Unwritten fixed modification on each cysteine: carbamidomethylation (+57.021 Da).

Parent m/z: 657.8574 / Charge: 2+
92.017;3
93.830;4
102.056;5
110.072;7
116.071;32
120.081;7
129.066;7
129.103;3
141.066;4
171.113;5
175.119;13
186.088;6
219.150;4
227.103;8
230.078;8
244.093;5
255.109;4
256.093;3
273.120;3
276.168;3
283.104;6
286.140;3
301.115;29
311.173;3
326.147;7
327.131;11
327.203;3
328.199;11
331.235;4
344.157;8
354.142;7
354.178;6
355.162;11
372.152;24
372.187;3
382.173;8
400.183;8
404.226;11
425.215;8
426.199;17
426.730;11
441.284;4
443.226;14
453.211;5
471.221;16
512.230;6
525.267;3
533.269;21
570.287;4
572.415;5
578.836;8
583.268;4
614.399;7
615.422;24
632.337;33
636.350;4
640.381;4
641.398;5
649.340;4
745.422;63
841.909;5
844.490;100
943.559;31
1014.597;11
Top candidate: AGGDAVVLVEQTR
Chance of being right: 0.99
PTMs: none; Formula: C55H95N17O20; Monoisotopic mass: 1313.6939 Da; Matched intensity: 62%; Backbone bonds with an ion: 11 of 12; Protein match: Bifunctional protein GlmU (glmU, A0A0S4KVV4); Residues: 85-97
Fragment annotation:
102.056,immonium E
129.066,b2
171.113,internal-AV
175.119,y1
186.088,b3
230.078,internal-GGD
244.093,internal-GDA
273.120,a4
276.168,y2
283.104,b4-H2O
286.140,internal-DAV
301.115,b4
344.157,a5
354.142,b5-H2O
372.152,b5
404.226,y3
443.226,a6
453.211,b6-H2O
471.221,b6
533.269,y4
570.287,b7
632.337,y5
649.340,precursor-NH3²⁺
745.422,y6
844.490,y7
943.559,y8
1014.597,y9

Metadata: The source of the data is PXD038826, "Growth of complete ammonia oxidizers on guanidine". The origin of the sample is Candidatus Nitrospira inopinata. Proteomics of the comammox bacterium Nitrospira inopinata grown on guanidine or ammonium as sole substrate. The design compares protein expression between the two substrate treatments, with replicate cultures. The proteins had been digested by trypsin. The measurements used Q Exactive HF as the mass spectrometer and HCD for fragmentation.